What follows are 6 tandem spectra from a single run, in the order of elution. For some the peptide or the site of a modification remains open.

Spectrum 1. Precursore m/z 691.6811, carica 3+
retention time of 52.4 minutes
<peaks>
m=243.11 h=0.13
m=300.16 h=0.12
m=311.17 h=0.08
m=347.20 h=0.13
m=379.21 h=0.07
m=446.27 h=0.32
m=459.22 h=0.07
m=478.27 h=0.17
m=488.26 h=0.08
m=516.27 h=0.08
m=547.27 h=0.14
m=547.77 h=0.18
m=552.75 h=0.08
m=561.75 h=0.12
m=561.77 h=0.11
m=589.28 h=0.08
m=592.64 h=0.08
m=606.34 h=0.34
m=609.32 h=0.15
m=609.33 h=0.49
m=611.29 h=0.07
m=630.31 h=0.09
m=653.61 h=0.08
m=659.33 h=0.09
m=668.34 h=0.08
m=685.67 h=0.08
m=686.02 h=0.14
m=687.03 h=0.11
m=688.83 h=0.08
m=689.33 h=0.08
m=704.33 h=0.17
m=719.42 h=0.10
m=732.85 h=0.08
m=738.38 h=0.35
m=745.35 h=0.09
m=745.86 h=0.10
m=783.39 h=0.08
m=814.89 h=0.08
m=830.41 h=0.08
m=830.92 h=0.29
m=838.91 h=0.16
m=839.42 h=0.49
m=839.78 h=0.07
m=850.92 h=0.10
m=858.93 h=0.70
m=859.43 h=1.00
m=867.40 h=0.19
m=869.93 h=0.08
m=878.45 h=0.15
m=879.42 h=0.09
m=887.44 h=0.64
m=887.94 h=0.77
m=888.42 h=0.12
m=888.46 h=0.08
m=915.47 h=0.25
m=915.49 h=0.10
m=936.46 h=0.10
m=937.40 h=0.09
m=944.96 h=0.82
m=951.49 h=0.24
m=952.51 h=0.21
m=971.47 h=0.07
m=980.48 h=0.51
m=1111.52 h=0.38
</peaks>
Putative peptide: IADPNTDHSGLLTEYVATR
Confidence: very high, 99%
Next best: none in contention
Assignments:
y17^2 944.96
y16^2 M+1 887.94
y16^2 887.44
y18^2 980.48
y7 839.42
y5 609.33
y6 738.38
y4 446.27
y8 952.51
y15^2 838.91
y16-H2O^2 878.45
y3 347.20
b3 300.16
b13-H2O^2 659.33
y17^3 630.31
y15-NH3^2 830.41
precursor-H2O^3 685.67
b13^2 668.34
b11-NH3^2 552.75
b14^2 732.85
y18-H2O^2 971.47

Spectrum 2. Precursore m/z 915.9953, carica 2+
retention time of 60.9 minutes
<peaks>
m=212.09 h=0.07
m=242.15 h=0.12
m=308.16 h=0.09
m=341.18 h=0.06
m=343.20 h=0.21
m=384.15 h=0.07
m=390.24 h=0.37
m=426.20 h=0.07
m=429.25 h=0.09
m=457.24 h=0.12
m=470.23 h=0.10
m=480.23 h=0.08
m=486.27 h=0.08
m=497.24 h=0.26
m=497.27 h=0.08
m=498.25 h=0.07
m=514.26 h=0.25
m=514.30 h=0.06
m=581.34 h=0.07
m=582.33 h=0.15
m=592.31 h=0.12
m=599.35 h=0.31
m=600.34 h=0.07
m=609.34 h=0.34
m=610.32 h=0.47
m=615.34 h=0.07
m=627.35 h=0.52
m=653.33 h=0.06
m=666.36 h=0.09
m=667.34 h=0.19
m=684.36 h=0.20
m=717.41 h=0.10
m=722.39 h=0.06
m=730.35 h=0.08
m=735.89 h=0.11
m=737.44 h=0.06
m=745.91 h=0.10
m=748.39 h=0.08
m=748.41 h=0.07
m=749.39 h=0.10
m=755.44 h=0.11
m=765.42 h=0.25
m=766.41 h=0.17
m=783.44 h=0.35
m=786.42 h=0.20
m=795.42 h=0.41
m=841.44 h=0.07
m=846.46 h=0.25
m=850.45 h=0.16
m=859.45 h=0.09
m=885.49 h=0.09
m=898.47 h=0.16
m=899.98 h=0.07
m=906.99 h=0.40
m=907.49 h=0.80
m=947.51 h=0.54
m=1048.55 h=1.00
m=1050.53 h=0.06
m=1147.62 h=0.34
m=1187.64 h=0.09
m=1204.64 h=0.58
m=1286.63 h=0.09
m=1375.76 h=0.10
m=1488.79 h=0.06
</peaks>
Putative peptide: LQTNGLGVTTEDLVATAK
Confidence: very high, 99%
Next best: none in contention
Assignments:
y10 1048.55
precursor-NH3^2 907.49
y12 1204.64
y9 947.51
b6 627.35
b6-NH3 610.32
y16^2 795.42
precursor-H2O^2 906.99
y4 390.24
b8 783.44
b6-H2O 609.34
y11 1147.62
a6 599.35
b5-NH3 497.24
b5 514.26
y8 846.46
b8-H2O 765.42
b3 343.20
b7 684.36
y16-H2O^2 786.42
b7-NH3 667.34
b8-NH3 766.41
y17-H2O^2 850.45
b2 242.15
b4 457.24
a8 755.44
y15-H2O^2 735.89
y7 717.41
y17^2 859.45
b7-H2O 666.36
y15 1488.79

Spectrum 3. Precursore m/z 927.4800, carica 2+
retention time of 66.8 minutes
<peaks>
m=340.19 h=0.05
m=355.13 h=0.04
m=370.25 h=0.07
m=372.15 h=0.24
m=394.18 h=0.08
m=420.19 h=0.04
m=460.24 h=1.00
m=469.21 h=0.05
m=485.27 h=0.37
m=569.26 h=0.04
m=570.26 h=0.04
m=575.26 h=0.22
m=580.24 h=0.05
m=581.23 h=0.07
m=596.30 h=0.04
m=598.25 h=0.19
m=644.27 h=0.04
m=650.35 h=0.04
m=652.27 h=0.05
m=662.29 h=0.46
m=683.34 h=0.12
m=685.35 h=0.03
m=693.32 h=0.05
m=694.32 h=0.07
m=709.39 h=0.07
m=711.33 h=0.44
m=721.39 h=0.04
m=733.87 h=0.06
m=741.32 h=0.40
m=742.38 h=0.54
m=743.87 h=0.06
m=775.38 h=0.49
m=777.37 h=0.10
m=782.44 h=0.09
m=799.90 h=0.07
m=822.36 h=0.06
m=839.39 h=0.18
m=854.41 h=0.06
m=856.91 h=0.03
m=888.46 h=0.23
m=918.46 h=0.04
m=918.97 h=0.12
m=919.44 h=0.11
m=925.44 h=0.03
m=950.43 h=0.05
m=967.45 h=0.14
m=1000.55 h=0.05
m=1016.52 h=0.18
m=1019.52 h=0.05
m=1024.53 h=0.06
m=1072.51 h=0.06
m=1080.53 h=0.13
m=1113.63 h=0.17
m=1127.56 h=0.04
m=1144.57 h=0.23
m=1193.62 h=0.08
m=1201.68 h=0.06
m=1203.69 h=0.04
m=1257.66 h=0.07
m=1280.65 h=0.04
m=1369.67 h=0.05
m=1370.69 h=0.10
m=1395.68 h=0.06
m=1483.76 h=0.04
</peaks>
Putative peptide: KGAIDPSIFALPSYC[+57.0215]SK
Confidence: very high, 99%
Next best: none in contention
Assignments:
y6 741.32
b5 485.27
b11 1113.63
precursor-NH3^2 918.97
b8 782.44
y3 394.18
b4 370.25
y9 1072.51
y7 854.41
y12 1369.67
b10 1000.55
y5 644.27
precursor-H2O^2 918.46
y12^2 685.35
y8 925.44
Probably co-isolated: AANDPEIQQILSDPGMR [z=2] - b4 372.15, y4 460.24, y5 575.26, b6 598.25, y6 662.29, b7 711.33, y7 775.38, b8 839.39, y8 888.46, b9 967.45, y9 1016.52, b10 1080.53, y10 1144.57, b11 1193.62, y11 1257.66, b12 1280.65, b13 1395.68, y13 1483.76

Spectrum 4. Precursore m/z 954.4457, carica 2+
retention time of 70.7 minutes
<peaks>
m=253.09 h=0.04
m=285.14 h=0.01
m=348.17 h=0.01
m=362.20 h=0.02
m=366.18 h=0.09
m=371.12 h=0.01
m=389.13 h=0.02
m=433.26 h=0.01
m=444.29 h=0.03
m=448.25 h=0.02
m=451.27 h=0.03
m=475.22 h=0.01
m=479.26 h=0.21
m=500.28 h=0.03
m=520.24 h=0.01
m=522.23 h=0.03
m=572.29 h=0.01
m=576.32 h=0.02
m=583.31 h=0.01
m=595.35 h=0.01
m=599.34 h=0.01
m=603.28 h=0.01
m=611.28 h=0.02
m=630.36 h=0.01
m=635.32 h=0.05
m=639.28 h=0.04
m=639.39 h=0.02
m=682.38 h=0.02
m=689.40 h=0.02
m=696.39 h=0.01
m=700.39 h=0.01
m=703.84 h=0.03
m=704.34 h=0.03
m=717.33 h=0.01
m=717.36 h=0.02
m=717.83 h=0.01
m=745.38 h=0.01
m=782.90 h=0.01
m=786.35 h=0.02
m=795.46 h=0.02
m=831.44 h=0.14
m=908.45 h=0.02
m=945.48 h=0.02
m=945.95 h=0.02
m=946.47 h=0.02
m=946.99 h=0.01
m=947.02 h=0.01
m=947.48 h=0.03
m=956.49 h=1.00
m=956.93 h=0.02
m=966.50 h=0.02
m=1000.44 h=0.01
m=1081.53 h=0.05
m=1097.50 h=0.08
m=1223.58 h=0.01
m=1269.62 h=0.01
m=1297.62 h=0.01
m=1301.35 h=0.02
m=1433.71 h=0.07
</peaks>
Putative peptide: GDDTIHFDVYDADLVGR
Confidence: high, 90%
Next best: none in contention
Assignments:
y11^2 635.32
b6 639.28
y12^2 M+1 704.34
y4 444.29
y12^2 703.84
a6 611.28
b7 786.35
y8 908.45
precursor-NH3^2 945.95
b4 389.13
b4-H2O 371.12
y7 745.38
y6 630.36
b9 1000.44
y11 1269.62

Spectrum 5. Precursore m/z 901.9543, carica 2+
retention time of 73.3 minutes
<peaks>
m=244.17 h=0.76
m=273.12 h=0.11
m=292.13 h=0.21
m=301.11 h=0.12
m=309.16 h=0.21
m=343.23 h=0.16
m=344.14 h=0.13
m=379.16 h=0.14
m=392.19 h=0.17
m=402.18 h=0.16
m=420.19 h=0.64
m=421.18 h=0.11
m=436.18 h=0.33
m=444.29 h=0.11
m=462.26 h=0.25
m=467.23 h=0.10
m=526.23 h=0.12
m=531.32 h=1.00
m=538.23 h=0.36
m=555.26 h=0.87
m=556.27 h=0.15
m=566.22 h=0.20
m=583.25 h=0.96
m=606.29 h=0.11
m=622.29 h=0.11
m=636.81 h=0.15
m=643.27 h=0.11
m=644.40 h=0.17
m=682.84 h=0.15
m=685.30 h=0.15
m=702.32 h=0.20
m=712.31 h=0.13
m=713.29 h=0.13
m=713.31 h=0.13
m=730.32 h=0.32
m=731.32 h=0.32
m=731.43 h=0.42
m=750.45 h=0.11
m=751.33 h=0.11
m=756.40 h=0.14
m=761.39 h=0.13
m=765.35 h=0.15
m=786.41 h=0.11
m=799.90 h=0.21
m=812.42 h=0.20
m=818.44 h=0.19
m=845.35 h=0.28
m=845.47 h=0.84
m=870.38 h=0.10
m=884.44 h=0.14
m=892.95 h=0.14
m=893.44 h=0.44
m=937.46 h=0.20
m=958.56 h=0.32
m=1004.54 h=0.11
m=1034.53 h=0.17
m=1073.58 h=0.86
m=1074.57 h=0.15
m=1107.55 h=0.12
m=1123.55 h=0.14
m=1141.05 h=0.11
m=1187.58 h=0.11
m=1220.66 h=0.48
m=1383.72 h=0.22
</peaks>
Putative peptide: FGSQYFDLNSISTVPK
Confidence: very high, 99%
Next best: none in contention
Assignments:
y5 531.32
b5 583.25
a5 555.26
y10 1073.58
y8 845.47
y2 244.17
b4 420.19
y11 1220.66
precursor-NH3^2 893.44
y7 731.43
internal-GSQY 436.18
y9 958.56
b6 730.32
b7 845.35
y12 1383.72
b3 292.13
y14^2 799.90
b5-NH3 566.22
a6 702.32
a4 392.19
y6 644.40
b4-H2O 402.18
y3 343.23
y13^2 756.40
precursor-H2O^2 892.95
b6-H2O 712.31
b6-NH3 713.29
internal-SQYF 526.23
y4 444.29
internal-GSQ 273.12

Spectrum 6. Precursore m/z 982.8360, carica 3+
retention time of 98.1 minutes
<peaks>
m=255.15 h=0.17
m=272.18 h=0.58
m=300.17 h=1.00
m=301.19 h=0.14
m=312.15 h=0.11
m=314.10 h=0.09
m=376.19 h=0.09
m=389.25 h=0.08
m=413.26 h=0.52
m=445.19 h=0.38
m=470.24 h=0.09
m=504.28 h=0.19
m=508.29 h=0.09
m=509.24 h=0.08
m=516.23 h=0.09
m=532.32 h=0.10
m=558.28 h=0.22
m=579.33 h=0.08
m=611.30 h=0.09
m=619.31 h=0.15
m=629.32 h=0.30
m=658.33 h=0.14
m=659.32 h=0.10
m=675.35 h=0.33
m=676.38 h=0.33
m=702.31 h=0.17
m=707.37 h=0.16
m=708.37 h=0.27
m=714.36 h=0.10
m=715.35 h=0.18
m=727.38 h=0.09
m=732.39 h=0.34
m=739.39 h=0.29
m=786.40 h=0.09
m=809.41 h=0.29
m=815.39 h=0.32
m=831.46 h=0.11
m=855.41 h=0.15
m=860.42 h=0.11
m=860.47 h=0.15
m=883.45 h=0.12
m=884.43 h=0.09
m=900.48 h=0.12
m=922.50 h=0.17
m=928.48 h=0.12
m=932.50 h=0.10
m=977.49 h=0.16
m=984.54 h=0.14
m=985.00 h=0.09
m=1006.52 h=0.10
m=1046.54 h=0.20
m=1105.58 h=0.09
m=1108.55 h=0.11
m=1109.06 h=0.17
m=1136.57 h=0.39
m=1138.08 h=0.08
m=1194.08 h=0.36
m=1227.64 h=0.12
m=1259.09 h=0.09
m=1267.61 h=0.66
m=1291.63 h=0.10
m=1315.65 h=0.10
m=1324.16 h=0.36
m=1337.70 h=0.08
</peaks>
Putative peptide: WLIFDGPVDAIWIENMNTVLDDNKK
Confidence: low, 50%
Next best: WLLFDGPVDAIWIENMNTVLDDNKK, low, 50%
Leucine and isoleucine cannot be told apart here.
Assignments (top candidate):
b2 300.17
y22^2 1267.61
a2 272.18
b3 413.26
y20^2 1136.57
y21^2 1194.08
y23^2 1324.16
y6 732.39
b5 675.35
y9 1046.54
y4 504.28
y6-NH3 715.35
y5 619.31
b11 1227.64
y7 831.46
y14^2 860.42
y23-NH3^2 1315.65
b6-H2O 714.36
y8 932.50
y11 1291.63
y22-NH3^2 1259.09
internal-IFD 376.19
y3 389.25
Probably co-isolated: DTDIIAWDLITEAGLYR [z=2] - b4 445.19, y4 508.29, b6 629.32, y7 809.41, b7 815.39, y8 922.50

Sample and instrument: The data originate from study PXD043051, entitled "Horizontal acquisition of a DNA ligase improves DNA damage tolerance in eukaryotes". Derived from Adineta vaga. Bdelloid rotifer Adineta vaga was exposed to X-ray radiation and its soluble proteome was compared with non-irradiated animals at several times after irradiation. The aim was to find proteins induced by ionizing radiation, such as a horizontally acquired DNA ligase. Recorded for this sample: material: whole animal soluble protein extract. Digestion of the proteins employed trypsin. Measurements were performed with timsTOF Pro as the instrument.